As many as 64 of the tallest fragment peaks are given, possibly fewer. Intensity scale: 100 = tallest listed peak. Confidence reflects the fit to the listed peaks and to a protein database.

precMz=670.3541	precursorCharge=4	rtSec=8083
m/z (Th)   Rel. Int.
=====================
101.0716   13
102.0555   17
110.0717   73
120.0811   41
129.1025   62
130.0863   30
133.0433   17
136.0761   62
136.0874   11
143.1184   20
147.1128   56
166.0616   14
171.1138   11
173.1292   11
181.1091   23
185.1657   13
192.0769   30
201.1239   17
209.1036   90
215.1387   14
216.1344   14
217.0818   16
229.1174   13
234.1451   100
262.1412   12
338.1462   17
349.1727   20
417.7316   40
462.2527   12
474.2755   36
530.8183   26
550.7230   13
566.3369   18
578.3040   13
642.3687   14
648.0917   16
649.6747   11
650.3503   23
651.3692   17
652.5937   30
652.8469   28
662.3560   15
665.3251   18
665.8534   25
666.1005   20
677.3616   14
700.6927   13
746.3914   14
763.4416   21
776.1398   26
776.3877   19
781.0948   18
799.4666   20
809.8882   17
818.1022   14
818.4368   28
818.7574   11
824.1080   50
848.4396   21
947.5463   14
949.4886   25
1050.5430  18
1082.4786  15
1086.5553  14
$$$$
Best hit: AHEVRIQIIATSLC(cam)HTDATVIDSK
Estimated confidence: 0.99
Share of listed intensity explained: 65% | Backbone bonds with an ion: 14 of 23 | Protein's organism: Homo sapiens | Stretches of unproven order: V4-Q7, T11-C14, D17-V20
Peak assignments:
  101.0716 immonium Q
  102.0555 immonium E
  110.0717 immonium H
  129.1025 y1-H2O
  130.0863 y1-NH3
  133.0433 immonium C(cam)
  147.1128 y1
  173.1292 int SL-CO
  181.1091 a2
  201.1239 int SL
  209.1036 b2
  216.1344 y2-H2O
  217.0818 int TD
  229.1174 int EV
  234.1451 y2
  338.1462 b3
  349.1727 y3
  417.7316 b7++
  462.2527 y4
  474.2755 b8++
  530.8183 b9++
  566.3369 b10++
  651.3692 b12-H2O++
  652.5937 y23++++
  652.8469 y23++++ isotope
  665.8534 prec-H2O++++
  666.1005 prec-NH3++++
  781.0948 y21+++
  809.8882 y15++
  824.1080 y22+++
  848.4396 y8
  947.5463 b8
  949.4886 y9
  1050.5430 b19-H2O++
  1086.5553 y10

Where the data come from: Species sampled: Homo sapiens. The sample: method: Q Exactive, LC-MS/MS. Digest: trypsin. The spectra were recorded with HCD fragmentation.